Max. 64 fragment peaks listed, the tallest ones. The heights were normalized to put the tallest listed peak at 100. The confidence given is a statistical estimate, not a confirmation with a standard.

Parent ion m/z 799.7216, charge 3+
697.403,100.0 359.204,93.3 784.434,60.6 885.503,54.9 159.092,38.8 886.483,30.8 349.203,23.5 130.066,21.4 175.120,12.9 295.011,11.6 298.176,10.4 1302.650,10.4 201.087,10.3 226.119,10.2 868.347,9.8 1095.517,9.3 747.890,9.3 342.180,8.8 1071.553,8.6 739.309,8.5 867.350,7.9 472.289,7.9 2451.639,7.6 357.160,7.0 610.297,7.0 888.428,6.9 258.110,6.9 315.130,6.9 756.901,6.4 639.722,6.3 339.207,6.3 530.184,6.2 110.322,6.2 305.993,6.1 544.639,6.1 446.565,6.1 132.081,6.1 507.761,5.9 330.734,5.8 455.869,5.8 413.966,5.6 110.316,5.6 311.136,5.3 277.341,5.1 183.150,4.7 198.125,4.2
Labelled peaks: {"y(1)": 175.120, "y(3)": 359.204, "y(4)": 472.289, "y(6)": 697.403, "y(6) 2+": 349.203, "y(7)": 784.434, "y(9)": 1071.553, "y(12)": 1302.650, "y(14) 2+": 756.901, "b(2)": 201.087, "b(3)": 258.110, "b(4)": 315.130, "b(11)": 1095.517, "y(3)-NH3": 342.180, "y(14)-H2O 2+": 747.890, "b(8)-H2O": 739.309, "b(9)-H2O": 867.350, "b(9)-NH3": 868.347, "int(QP-CO)": 198.125, "int(QP)": 226.119, "int(PLS)": 298.176, "imm W": 159.092}
Potential peptides:
* AEGGQGEQQPLSGSWTSPQLPSR, confident, 99%
Elemental formula: C101H157N31O37
Calculated monoisotopic mass: 2396.1357 Da
Error: +3.0 ppm
Observed mass: 2396.143 Da

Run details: Taxonomy: Homo sapiens. Protein digestion was performed with trypsin. The technique used to fragment the peptides was HCD.